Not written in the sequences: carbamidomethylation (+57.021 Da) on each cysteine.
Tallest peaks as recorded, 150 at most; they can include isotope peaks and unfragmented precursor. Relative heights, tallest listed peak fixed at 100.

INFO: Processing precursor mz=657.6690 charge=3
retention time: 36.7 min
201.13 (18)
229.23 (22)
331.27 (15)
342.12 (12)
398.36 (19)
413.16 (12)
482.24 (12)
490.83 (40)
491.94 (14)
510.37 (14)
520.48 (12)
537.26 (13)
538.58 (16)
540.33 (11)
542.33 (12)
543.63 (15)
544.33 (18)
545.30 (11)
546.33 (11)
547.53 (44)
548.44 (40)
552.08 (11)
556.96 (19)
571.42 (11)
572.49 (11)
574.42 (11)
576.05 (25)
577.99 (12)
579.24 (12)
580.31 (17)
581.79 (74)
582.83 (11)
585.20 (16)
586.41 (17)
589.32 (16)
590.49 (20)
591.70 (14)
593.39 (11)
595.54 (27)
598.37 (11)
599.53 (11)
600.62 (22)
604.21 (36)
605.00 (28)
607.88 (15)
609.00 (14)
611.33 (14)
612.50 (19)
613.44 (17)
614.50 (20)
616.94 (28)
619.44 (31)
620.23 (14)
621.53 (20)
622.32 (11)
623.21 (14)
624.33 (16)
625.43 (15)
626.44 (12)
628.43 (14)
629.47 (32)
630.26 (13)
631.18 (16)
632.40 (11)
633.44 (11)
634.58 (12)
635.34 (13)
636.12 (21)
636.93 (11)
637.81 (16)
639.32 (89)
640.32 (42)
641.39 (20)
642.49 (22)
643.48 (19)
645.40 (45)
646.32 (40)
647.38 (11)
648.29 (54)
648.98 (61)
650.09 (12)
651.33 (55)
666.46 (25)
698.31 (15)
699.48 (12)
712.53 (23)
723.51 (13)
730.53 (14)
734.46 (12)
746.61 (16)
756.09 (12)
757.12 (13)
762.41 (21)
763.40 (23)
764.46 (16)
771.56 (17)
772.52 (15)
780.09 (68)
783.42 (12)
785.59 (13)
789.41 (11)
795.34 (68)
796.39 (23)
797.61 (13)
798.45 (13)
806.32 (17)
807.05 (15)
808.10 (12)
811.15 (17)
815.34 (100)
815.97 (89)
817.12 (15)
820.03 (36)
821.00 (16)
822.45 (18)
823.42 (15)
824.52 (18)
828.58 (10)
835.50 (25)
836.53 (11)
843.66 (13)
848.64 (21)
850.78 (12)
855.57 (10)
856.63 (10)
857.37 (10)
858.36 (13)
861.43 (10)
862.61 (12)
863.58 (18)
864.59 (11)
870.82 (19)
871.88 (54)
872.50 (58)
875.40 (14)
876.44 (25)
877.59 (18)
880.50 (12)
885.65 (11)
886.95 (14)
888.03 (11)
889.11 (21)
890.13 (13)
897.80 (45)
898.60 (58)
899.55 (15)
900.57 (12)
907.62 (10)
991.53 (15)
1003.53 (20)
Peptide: DLIANIVHDGKPSEGSYR [0.99]
Molecular formula: C85H135N25O29; Neutral mass: 1969.985 Da; Peptide ends: one end was not made by the enzyme; Residues whose order the peaks leave open: N5-I6, G10-K11, G15-R18
Interpreted peaks: b2 at 229.23, b3 at 342.12, b4 at 413.16, y4 at 482.24, y9++ at 490.83, y16+++ at 581.79, y5 at 611.33, y11++ at 616.94, y17+++ at 619.44, y12++ at 666.46, y6 at 698.31, y14++ at 780.09, y7 at 795.34, y7 isotope at 796.39, y15++ at 815.34, y16++ at 871.88, b8 at 876.44, b8 isotope at 877.59, b9 at 991.53

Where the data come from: Instrument: Orbitrap Fusion ETD; fragmentation: CID. Expect fragment mass errors of up to 0.5 m/z. These are synthetic peptides, not a digest.